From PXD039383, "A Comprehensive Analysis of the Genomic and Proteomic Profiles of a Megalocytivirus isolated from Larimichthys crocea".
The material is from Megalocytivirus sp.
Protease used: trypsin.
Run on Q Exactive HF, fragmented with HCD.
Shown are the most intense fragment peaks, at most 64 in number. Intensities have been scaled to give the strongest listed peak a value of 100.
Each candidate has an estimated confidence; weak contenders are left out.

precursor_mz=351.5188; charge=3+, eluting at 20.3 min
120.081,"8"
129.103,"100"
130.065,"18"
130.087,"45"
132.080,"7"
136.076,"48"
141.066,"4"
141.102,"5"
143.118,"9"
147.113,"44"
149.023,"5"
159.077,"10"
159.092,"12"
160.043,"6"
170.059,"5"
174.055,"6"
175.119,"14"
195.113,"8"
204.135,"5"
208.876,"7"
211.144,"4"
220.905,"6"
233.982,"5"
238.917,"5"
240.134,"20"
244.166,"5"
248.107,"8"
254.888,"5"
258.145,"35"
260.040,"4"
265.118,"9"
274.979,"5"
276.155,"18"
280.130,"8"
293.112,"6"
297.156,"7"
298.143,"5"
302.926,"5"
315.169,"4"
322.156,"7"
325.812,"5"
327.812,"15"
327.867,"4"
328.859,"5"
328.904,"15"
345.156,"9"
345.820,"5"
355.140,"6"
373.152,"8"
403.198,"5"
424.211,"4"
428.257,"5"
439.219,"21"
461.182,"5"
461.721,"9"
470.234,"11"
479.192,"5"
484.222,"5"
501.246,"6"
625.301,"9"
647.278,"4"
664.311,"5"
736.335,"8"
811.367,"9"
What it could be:
1) IKE[+57.0215]WYEK (toss-up)
2) [+57.0215]-IKEWYEK (long shot)
3) IK[+57.0215]EWYEK (long shot)
These differ only in where the modification sits.
Protein match: Keratin, type I cytoskeletal 10 (KRT10, P13645)
Residues: 178-184
Taxon: Homo sapiens
Fragment ions (best match):
147.113	y1
276.155	y2
439.219	y3
625.301	y4
811.367	y5
470.234	y6^2
428.257	b3
129.103	y1-H2O
130.087	y1-NH3
258.145	y2-H2O
461.721	y6-NH3^2
461.182	internal-WYE-H2O
479.192	internal-WYE
501.246	internal-KE[+57.0215]W
664.311	internal-KE[+57.0215]WY
136.076	Y immonium
159.092	W immonium